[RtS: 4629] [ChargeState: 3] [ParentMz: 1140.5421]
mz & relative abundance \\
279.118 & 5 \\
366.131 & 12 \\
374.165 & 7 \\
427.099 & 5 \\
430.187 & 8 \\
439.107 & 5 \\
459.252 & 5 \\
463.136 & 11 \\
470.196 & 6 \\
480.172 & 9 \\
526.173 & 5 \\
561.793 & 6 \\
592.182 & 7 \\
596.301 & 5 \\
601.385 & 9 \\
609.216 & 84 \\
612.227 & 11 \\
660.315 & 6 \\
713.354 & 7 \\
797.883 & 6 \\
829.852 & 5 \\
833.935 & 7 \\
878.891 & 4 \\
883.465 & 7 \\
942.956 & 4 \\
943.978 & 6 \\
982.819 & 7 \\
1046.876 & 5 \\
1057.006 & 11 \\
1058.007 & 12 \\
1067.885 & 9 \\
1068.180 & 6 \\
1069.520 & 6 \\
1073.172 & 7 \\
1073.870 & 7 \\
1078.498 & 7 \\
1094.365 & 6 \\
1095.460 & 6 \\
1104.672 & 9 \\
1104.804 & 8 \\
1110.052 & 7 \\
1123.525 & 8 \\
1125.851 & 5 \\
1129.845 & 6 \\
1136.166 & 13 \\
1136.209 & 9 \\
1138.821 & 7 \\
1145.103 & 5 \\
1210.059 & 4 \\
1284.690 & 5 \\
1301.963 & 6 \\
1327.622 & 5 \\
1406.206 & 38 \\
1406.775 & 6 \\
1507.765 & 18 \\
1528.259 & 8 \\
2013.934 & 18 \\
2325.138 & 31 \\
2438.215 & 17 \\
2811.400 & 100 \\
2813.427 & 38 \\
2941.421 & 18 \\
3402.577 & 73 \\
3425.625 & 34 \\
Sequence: SDYNEPFEIVLVEDGSSIPC(+57.02)KDVVMTYQGK
Certainty: 0.90
Modified residues: carbamidomethylation on C20 | Calculated mass: 3418.5949 Da | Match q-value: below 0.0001 | Precursor neutral mass: 3418.604 Da | Order taken from the database: S1-Y3, P6-E8, V10-L11, D14-I18, P19-M25, T26-K30
Labelled peaks:
y25 2811.400
b5 609.216
y25(2+) 1406.206
y21 2325.138
y18 2013.934
y22 2438.215
b3 366.131
y19(2+) 1057.006
b4 480.172
y12(2+) 713.354
b5-NH3 592.182
b9 1095.460
y5 596.301
y17(2+) 942.956

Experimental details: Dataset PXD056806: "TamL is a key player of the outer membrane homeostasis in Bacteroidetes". This sample is of Flavobacterium johnsoniae origin. The sample: medium: CYE medium. Peptides were generated by digestion with trypsin. MS instrument: timsTOF Pro.